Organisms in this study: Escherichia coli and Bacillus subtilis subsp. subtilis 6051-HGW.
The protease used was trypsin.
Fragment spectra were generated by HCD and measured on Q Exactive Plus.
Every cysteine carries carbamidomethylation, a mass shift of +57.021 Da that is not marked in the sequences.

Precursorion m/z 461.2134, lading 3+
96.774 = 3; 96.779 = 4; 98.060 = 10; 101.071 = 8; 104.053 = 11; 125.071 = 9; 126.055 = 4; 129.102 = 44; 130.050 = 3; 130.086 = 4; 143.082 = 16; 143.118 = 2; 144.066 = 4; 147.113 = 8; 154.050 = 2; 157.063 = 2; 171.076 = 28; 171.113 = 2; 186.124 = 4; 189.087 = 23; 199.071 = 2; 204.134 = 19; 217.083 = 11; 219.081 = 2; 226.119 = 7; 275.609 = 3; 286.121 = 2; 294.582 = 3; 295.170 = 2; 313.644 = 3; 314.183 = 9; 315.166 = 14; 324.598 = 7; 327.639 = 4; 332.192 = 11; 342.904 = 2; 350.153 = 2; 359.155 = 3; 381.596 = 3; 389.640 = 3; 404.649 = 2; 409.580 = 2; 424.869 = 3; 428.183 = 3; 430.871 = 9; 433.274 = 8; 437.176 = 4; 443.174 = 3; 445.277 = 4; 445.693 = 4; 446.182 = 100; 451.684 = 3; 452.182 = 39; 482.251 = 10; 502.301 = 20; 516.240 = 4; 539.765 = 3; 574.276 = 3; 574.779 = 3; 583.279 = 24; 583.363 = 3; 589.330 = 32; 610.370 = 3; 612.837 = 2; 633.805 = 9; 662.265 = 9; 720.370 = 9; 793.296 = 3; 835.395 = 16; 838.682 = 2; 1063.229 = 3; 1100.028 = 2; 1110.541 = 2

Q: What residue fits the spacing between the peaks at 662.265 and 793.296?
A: Gap 131.031: methionine (M), residue mass 131.040.

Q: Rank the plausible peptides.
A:
- N[+0.9840]TSDKDMSGLQGK: almost certain, 99%

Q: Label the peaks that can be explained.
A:
| m/z | ion |
|---|---|
| 101.071 | imm(Q) |
| 104.053 | imm(M) |
| 129.102 | y1-H2O |
| 130.086 | y1-NH3 |
| 147.113 | y1 |
| 186.124 | y2-H2O |
| 189.087 | a2 |
| 199.071 | b2-H2O |
| 204.134 | y2 |
| 217.083 | b2 |
| 295.170 | y6^2+ |
| 314.183 | y3-H2O |
| 315.166 | y3-NH3 |
| 332.192 | y3 |
| 359.155 | int. DKD |
| 445.277 | y4 |
| 482.251 | y9^2+ |
| 502.301 | y5 |
| 539.765 | y10^2+ |
| 574.276 | y11-H2O^2+ |
| 574.779 | y11-H2O^2+ isotope |
| 583.279 | y11^2+ |
| 589.330 | y6 |
| 633.805 | y12^2+ |
| 662.265 | b6 |
| 720.370 | y7 |
| 793.296 | b7 |
| 835.395 | y8 |